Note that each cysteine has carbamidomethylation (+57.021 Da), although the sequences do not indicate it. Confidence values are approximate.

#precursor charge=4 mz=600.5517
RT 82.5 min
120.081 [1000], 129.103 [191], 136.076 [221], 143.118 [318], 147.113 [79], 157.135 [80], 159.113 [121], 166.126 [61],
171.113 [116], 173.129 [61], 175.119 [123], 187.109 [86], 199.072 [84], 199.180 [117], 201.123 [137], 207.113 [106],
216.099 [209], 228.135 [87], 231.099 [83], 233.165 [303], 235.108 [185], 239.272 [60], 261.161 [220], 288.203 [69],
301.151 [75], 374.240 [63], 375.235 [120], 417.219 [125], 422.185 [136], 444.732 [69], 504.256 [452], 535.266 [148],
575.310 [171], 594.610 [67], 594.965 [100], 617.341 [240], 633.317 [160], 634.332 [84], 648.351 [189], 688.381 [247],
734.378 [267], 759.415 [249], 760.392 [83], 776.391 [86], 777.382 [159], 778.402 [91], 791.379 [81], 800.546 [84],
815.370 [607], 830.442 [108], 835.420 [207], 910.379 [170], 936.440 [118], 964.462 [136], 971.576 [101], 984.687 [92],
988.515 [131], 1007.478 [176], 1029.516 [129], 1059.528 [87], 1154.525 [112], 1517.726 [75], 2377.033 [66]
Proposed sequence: KN(+0.98)FESLSEAFSVASAAAALSQNR
How sure: probable, 90%
Alternatives: none
Modified residues: deamidation on N2
Chemical formula: C103H163N29O37
Mass error: +0.5 ppm
Share of listed intensity explained: 32%
From protein: Dolichyl-diphosphooligosaccharide--protein glycosyltransferase subunit 2 (Rpn2, Q9DBG6)
Location: 244-266
Protein's organism: Mus musculus
Peak identities:
120.081 [1000] imm. F, 129.103 [191] none, 136.076 [221] none, 143.118 [318] none, 147.113 [79] none, 157.135 [80] none, 159.113 [121] none, 166.126 [61] none,
171.113 [116] none, 173.129 [61] none, 175.119 [123] y1, 187.109 [86] none, 199.072 [84] none, 199.180 [117] none, 201.123 [137] none, 207.113 [106] none,
216.099 [209] none, 228.135 [87] none, 231.099 [83] none, 233.165 [303] none, 235.108 [185] none, 239.272 [60] none, 261.161 [220] none, 288.203 [69] none,
301.151 [75] internal ASAA, 374.240 [63] none, 375.235 [120] none, 417.219 [125] y3, 422.185 [136] none, 444.732 [69] none, 504.256 [452] y4, 535.266 [148] none,
575.310 [171] none, 594.610 [67] none, 594.965 [100] none, 617.341 [240] y5, 633.317 [160] none, 634.332 [84] none, 648.351 [189] none, 688.381 [247] y6,
734.378 [267] none, 759.415 [249] y7, 760.392 [83] none, 776.391 [86] none, 777.382 [159] none, 778.402 [91] none, 791.379 [81] none, 800.546 [84] none,
815.370 [607] none, 830.442 [108] y8, 835.420 [207] none, 910.379 [170] none, 936.440 [118] b8, 964.462 [136] none, 971.576 [101] none, 984.687 [92] none,
988.515 [131] y10, 1007.478 [176] b9, 1029.516 [129] none, 1059.528 [87] none, 1154.525 [112] b10, 1517.726 [75] none, 2377.033 [66] none

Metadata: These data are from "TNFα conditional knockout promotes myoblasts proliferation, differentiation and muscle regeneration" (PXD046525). In terms of species, the sample is from Mus musculus. Sample conditions: material: primary myoblasts; genotype: floxed control (Tnf flox); time: 2 days differentiation; extract: nuclear protein fraction. Digestion of the proteins employed trypsin. Acquisition details: instrument Orbitrap Exploris 480, fragmentation HCD.